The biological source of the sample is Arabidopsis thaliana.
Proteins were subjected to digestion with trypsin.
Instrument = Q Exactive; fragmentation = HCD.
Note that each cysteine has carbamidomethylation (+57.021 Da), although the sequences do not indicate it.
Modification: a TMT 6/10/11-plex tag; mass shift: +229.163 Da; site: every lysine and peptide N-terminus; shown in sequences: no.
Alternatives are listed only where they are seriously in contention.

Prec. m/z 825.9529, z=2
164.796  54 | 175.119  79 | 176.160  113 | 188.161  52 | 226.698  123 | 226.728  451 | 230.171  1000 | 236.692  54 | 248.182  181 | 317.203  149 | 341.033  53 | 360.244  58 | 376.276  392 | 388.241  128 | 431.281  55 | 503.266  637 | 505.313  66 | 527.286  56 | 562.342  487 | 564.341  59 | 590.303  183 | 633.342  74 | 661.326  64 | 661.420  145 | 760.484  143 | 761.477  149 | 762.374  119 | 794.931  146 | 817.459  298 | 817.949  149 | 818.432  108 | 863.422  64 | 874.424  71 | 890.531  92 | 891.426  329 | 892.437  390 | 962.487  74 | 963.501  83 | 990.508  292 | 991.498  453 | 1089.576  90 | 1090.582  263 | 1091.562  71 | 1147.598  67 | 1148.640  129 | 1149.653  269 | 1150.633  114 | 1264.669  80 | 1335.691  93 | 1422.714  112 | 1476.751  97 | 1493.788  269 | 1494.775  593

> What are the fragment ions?
376.276 is y1; 505.313 is y2; 562.342 is y3; 661.420 is y4; 760.484 is y5; 1148.640 is y9; 317.203 is b1; 388.241 is b2; 503.266 is b3; 590.303 is b4; 661.326 is b5; 762.374 is b6; 891.426 is b7; 990.508 is b8; 1089.576 is b9; 360.244 is a2; 633.342 is a5; 863.422 is a7; 817.459 is parent-NH3^2; 230.171 is tag ion; 817.949 is parent-NH3^2 13C

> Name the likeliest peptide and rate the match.
SADSATEVVGEK (prob. 90%)

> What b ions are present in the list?
b1, b2, b3, b4, b5, b6, b7, b8 and b9.

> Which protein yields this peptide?
Protein disulfide isomerase-like 1-2 (PDIL1-2, Q9SRG3), residues 148 to 159; the same sequence is also encoded elsewhere (other genes: 1).

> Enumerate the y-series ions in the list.
y1, y2, y3, y4, y5 and y9.

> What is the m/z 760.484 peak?
The peak at m/z 760.484 is assigned to y5, which represents the last 5 residues (VVGEK), charge 1+.